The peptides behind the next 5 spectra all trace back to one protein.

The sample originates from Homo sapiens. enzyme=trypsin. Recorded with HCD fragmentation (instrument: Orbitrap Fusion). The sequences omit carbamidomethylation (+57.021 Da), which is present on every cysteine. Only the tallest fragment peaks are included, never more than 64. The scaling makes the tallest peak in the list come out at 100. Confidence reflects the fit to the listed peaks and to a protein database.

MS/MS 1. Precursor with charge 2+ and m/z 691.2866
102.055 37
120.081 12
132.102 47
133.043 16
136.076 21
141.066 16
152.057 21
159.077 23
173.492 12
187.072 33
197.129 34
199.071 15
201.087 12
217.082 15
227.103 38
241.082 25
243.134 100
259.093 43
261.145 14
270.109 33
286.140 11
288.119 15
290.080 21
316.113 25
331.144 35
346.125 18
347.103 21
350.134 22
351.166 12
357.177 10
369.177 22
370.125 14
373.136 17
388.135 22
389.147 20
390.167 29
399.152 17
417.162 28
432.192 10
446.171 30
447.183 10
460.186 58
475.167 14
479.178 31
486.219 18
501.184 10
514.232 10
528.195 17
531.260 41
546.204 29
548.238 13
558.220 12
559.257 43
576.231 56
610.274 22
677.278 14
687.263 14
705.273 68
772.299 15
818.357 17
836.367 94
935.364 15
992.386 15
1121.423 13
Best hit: ASEEEPEYGEEI
Estimated confidence: firm, 99%
Identified fragments:
102.055 37 imm E
120.081 12 ?
132.102 47 y(1)
133.043 16 ?
136.076 21 imm Y
141.066 16 b(2)-H2O
152.057 21 ?
159.077 23 b(2)
173.492 12 ?
187.072 33 ?
197.129 34 ?
199.071 15 ?
201.087 12 ?
217.082 15 ?
227.103 38 ?
241.082 25 ?
243.134 100 y(2)-H2O
259.093 43 ?
261.145 14 y(2)
270.109 33 b(3)-H2O
286.140 11 ?
288.119 15 b(3)
290.080 21 ?
316.113 25 int. GEE
331.144 35 ?
346.125 18 int. SEE
347.103 21 ?
350.134 22 int. EYG
351.166 12 ?
357.177 10 ?
369.177 22 ?
370.125 14 int. EEE-H2O
373.136 17 ?
388.135 22 int. EEE
389.147 20 ?
390.167 29 int. PEY
399.152 17 b(4)-H2O
417.162 28 b(4)
432.192 10 ?
446.171 30 ?
447.183 10 ?
460.186 58 ?
475.167 14 int. SEEE
479.178 31 int. EYGE
486.219 18 ?
501.184 10 ?
514.232 10 ?
528.195 17 b(5)-H2O
531.260 41 ?
546.204 29 b(5)
548.238 13 ?
558.220 12 ?
559.257 43 ?
576.231 56 int. PEYGE
610.274 22 y(5)
677.278 14 ?
687.263 14 ?
705.273 68 int. PEYGEE
772.299 15 b(7)
818.357 17 y(7)-H2O
836.367 94 y(7)
935.364 15 b(8)
992.386 15 b(9)
1121.423 13 b(10)

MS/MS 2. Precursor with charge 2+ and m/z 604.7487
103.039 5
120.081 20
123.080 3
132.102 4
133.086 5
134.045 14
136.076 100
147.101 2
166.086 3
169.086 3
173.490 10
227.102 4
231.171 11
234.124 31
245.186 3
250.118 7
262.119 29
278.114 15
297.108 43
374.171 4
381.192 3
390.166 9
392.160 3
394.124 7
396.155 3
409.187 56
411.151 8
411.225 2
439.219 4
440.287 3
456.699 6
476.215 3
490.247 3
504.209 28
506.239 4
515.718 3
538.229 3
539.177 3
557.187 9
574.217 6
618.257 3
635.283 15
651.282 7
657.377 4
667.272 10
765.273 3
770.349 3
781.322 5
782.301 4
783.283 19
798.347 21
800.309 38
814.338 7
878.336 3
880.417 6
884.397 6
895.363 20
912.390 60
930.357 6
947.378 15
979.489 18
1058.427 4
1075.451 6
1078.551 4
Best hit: NFFPEYNYD
Estimated confidence: firm, 99%
Identified fragments:
103.039 5 ?
120.081 20 imm F
123.080 3 ?
132.102 4 ?
133.086 5 ?
134.045 14 y(1)
136.076 100 imm Y
147.101 2 ?
166.086 3 ?
169.086 3 ?
173.490 10 ?
227.102 4 int. PE
231.171 11 ?
234.124 31 a(2)
245.186 3 ?
250.118 7 int. YN-CO
262.119 29 b(2)
278.114 15 int. YN
297.108 43 y(2)
374.171 4 int. FPE
381.192 3 a(3)
390.166 9 int. PEY
392.160 3 b(3)-NH3
394.124 7 y(3)-NH3
396.155 3 ?
409.187 56 b(3)
411.151 8 y(3)
411.225 2 ?
439.219 4 ?
440.287 3 ?
456.699 6 ?
476.215 3 ?
490.247 3 ?
504.209 28 int. PEYN
506.239 4 b(4)
515.718 3 ?
538.229 3 ?
539.177 3 ?
557.187 9 y(4)-NH3
574.217 6 y(4)
618.257 3 b(5)-NH3
635.283 15 b(5)
651.282 7 ?
657.377 4 ?
667.272 10 int. PEYNY
765.273 3 ?
770.349 3 a(6)
781.322 5 b(6)-NH3
782.301 4 y(6)-H2O
783.283 19 y(6)-NH3
798.347 21 b(6)
800.309 38 y(6)
814.338 7 ?
878.336 3 ?
880.417 6 ?
884.397 6 a(7)
895.363 20 b(7)-NH3
912.390 60 b(7)
930.357 6 y(7)-NH3
947.378 15 y(7)
979.489 18 ?
1058.427 4 b(8)-NH3
1075.451 6 b(8)
1078.551 4 ?

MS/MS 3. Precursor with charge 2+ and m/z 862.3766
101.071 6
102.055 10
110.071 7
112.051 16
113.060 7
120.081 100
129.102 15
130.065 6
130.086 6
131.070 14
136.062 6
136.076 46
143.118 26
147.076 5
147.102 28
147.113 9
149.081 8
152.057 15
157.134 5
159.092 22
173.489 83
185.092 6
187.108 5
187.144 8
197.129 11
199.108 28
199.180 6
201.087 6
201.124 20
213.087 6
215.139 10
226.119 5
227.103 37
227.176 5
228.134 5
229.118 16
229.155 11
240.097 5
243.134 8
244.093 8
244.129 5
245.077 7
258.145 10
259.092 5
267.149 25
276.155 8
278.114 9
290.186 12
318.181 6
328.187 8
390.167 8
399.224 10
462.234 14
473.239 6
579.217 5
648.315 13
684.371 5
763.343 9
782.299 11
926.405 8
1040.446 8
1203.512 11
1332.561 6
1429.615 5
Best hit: FFPEYNYDWWEK
Estimated confidence: firm, 99%
Identified fragments:
101.071 6 ?
102.055 10 imm E
110.071 7 ?
112.051 16 ?
113.060 7 ?
120.081 100 imm F
129.102 15 y(1)-H2O
130.065 6 ?
130.086 6 y(1)-NH3
131.070 14 ?
136.062 6 ?
136.076 46 imm Y
143.118 26 ?
147.076 5 ?
147.102 28 ?
147.113 9 y(1)
149.081 8 ?
152.057 15 ?
157.134 5 ?
159.092 22 imm W
173.489 83 ?
185.092 6 ?
187.108 5 ?
187.144 8 ?
197.129 11 ?
199.108 28 ?
199.180 6 ?
201.087 6 ?
201.124 20 ?
213.087 6 ?
215.139 10 ?
226.119 5 ?
227.103 37 ?
227.176 5 ?
228.134 5 ?
229.118 16 ?
229.155 11 ?
240.097 5 ?
243.134 8 ?
244.093 8 ?
244.129 5 ?
245.077 7 ?
258.145 10 y(2)-H2O
259.092 5 ?
267.149 25 a(2)
276.155 8 y(2)
278.114 9 ?
290.186 12 ?
318.181 6 ?
328.187 8 ?
390.167 8 int. PEY
399.224 10 ?
462.234 14 y(3)
473.239 6 ?
579.217 5 int. NYDW
648.315 13 y(4)
684.371 5 ?
763.343 9 y(5)
782.299 11 int. PEYNYD
926.405 8 y(6)
1040.446 8 y(7)
1203.512 11 y(8)
1332.561 6 y(9)
1429.615 5 y(10)

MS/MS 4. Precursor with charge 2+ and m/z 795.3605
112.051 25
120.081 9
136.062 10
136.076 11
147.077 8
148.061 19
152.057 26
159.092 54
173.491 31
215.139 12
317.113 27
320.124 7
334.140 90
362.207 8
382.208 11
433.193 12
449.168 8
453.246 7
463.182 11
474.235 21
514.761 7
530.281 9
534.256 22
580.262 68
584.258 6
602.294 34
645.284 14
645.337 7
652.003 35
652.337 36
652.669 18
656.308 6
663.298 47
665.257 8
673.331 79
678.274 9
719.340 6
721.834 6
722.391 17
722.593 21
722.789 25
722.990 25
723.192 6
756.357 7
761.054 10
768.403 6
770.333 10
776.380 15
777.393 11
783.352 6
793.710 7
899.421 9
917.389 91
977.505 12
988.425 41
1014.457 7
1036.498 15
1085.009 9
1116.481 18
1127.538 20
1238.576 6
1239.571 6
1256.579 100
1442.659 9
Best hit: GYPGVQAPEDLEWE
Estimated confidence: firm, 99%
Identified fragments:
112.051 25 ?
120.081 9 ?
136.062 10 ?
136.076 11 imm Y
147.077 8 ?
148.061 19 y(1)
152.057 26 ?
159.092 54 imm W
173.491 31 ?
215.139 12 ?
317.113 27 ?
320.124 7 ?
334.140 90 y(2)
362.207 8 ?
382.208 11 int. PGVQ
433.193 12 ?
449.168 8 ?
453.246 7 int. PGVQA
463.182 11 y(3)
474.235 21 b(5)
514.761 7 ?
530.281 9 ?
534.256 22 ?
580.262 68 ?
584.258 6 int. PEDLE
602.294 34 b(6)
645.284 14 ?
645.337 7 a(7)
652.003 35 ?
652.337 36 ?
652.669 18 ?
656.308 6 b(7)-NH3
663.298 47 ?
665.257 8 ?
673.331 79 b(7)
678.274 9 ?
719.340 6 ?
721.834 6 ?
722.391 17 ?
722.593 21 ?
722.789 25 ?
722.990 25 ?
723.192 6 ?
756.357 7 ?
761.054 10 ?
768.403 6 ?
770.333 10 int. PEDLEW
776.380 15 ?
777.393 11 ?
783.352 6 ?
793.710 7 ?
899.421 9 b(9)
917.389 91 y(7)
977.505 12 ?
988.425 41 y(8)
1014.457 7 b(10)
1036.498 15 ?
1085.009 9 ?
1116.481 18 y(9)
1127.538 20 b(11)
1238.576 6 b(12)-H2O
1239.571 6 b(12)-H2O M+1
1256.579 100 b(12)
1442.659 9 b(13)

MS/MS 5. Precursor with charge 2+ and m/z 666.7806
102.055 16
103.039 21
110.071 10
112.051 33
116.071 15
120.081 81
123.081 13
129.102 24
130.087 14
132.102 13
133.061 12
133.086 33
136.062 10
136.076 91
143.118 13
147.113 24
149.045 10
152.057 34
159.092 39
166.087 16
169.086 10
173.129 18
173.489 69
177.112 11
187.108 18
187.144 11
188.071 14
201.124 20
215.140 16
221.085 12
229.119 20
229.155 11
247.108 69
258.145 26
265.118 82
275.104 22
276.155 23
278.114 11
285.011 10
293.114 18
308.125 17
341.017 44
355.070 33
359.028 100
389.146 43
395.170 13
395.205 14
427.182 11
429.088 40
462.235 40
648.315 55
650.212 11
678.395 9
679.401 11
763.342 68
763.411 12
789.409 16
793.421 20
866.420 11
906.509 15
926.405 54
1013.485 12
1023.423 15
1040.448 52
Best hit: EYNYDWWEK
Estimated confidence: firm, 99%
Identified fragments:
102.055 16 a(1)
103.039 21 ?
110.071 10 ?
112.051 33 ?
116.071 15 ?
120.081 81 ?
123.081 13 ?
129.102 24 y(1)-H2O
130.087 14 y(1)-NH3
132.102 13 ?
133.061 12 ?
133.086 33 ?
136.062 10 ?
136.076 91 imm Y
143.118 13 ?
147.113 24 y(1)
149.045 10 ?
152.057 34 ?
159.092 39 imm W
166.087 16 ?
169.086 10 ?
173.129 18 ?
173.489 69 ?
177.112 11 ?
187.108 18 ?
187.144 11 ?
188.071 14 ?
201.124 20 ?
215.140 16 ?
221.085 12 ?
229.119 20 ?
229.155 11 ?
247.108 69 ?
258.145 26 y(2)-H2O
265.118 82 a(2)
275.104 22 b(2)-H2O
276.155 23 y(2)
278.114 11 ?
285.011 10 ?
293.114 18 b(2)
308.125 17 ?
341.017 44 ?
355.070 33 ?
359.028 100 ?
389.146 43 b(3)-H2O
395.170 13 ?
395.205 14 ?
427.182 11 ?
429.088 40 ?
462.235 40 y(3)
648.315 55 y(4)
650.212 11 ?
678.395 9 ?
679.401 11 ?
763.342 68 y(5)
763.411 12 ?
789.409 16 ?
793.421 20 ?
866.420 11 ?
906.509 15 ?
926.405 54 y(6)
1013.485 12 ?
1023.423 15 y(7)-NH3
1040.448 52 y(7)

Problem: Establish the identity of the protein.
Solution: Secretogranin-1 (CHGB, P05060).

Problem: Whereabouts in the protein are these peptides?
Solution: ASEEEPEYGEEI (334-345), GYPGVQAPEDLEWE (347-360), NFFPEYNYD (561-569), FFPEYNYDWWEK (562-573), EYNYDWWEK (565-573).

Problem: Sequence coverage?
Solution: 39 of 677 residues; coverage 6%.